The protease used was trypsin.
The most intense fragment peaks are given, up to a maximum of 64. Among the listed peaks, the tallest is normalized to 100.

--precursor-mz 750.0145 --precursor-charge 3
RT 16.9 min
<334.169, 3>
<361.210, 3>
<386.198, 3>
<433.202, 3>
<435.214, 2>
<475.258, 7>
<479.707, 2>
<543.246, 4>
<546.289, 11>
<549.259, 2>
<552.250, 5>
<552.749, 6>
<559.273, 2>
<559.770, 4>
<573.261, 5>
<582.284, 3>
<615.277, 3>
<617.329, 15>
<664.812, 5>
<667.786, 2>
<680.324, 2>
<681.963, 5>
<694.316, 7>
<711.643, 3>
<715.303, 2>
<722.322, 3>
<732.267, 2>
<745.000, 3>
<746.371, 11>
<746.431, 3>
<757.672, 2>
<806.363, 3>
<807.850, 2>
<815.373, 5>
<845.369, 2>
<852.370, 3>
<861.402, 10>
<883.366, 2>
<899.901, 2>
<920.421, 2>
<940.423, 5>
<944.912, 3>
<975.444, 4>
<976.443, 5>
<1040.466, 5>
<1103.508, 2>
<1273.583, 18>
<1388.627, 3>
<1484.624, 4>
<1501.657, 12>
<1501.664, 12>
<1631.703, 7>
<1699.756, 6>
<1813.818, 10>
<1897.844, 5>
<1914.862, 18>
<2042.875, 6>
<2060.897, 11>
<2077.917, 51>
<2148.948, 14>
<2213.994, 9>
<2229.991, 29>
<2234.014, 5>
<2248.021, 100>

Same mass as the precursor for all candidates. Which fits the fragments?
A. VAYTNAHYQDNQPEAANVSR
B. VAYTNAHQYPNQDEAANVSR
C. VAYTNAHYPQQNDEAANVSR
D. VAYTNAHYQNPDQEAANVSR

C fits best.

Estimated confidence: 99%
Annotation: [(2248.02, "prec+"), (2077.92, "y18+"), (1914.86, "y17+"), (1273.58, "b11+"), (617.33, "y6+"), (2148.95, "y19+"), (2060.90, "y18-NH3+"), (746.37, "y7+"), (546.29, "y5+"), (861.40, "y8+"), (1813.82, "y16+"), (694.32, "b12++"), (475.26, "y4+"), (1631.70, "b14+"), (1699.76, "y15+"), (552.75, "y10++ M+1"), (552.25, "y10++"), (573.26, "b10++"), (1897.84, "y17-NH3+"), (664.81, "y12++"), (543.25, "y10-H2O++"), (1484.62, "b13-H2O+"), (975.44, "y9+"), (361.21, "y3+"), (806.36, "y14-NH3++"), (334.17, "b3+"), (435.21, "b4+"), (479.71, "y9-NH3++"), (920.42, "b8+"), (807.85, "b14-NH3++"), (1103.51, "y10+"), (549.26, "b5+")]